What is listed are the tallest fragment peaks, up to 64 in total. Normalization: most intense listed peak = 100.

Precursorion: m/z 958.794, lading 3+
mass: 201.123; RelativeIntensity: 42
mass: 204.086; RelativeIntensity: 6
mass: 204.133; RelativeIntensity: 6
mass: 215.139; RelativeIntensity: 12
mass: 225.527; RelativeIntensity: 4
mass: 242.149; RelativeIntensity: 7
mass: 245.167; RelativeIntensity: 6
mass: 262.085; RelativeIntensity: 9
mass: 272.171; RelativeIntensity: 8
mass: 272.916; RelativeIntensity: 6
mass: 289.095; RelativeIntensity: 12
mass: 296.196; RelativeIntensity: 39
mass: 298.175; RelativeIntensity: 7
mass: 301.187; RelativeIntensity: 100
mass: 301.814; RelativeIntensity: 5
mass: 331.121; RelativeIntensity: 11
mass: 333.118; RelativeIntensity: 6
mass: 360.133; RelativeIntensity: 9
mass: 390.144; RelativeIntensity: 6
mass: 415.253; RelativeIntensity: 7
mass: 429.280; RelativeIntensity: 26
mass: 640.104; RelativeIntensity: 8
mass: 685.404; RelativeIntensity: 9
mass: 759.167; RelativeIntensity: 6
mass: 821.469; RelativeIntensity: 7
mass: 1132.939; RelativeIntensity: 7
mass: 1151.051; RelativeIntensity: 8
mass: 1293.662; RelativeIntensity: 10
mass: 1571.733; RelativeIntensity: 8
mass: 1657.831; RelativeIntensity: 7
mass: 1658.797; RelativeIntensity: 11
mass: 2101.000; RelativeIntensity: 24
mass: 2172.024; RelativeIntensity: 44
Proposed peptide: VTITC[Carbamidomethyl]QASQDISNYLNW[Dioxidation]YQQKPGK (very low)
Measured neutral mass: 2873.360 Da
Peak annotations: 201.123 [b2] | 204.133 [y2] | 215.139 [internal TI] | 262.085 [internal TC[Carbamidomethyl]] | 289.095 [internal C[Carbamidomethyl]Q] | 296.196 [b3-H2O] | 301.187 [y3] | 331.121 [internal SQD] | 333.118 [internal NW[Dioxidation]] | 360.133 [internal C[Carbamidomethyl]QA] | 390.144 [internal TC[Carbamidomethyl]Q] | 415.253 [b4] | 429.280 [y4] | 685.404 [y6] | 1293.662 [y10] | 2101.000 [y17] | 2172.024 [y18]

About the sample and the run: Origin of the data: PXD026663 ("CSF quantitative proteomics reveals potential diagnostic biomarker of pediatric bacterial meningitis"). The sample comes from Homo sapiens. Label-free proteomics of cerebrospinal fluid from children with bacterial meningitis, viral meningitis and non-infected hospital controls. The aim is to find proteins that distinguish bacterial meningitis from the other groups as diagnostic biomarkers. Conditions of this sample: material: cerebrospinal fluid. The sample was digested using trypsin. Instrument | Q Exactive. The peak lists were processed by MaxQuant, which moves fragments of known charge to their 1+ m/z.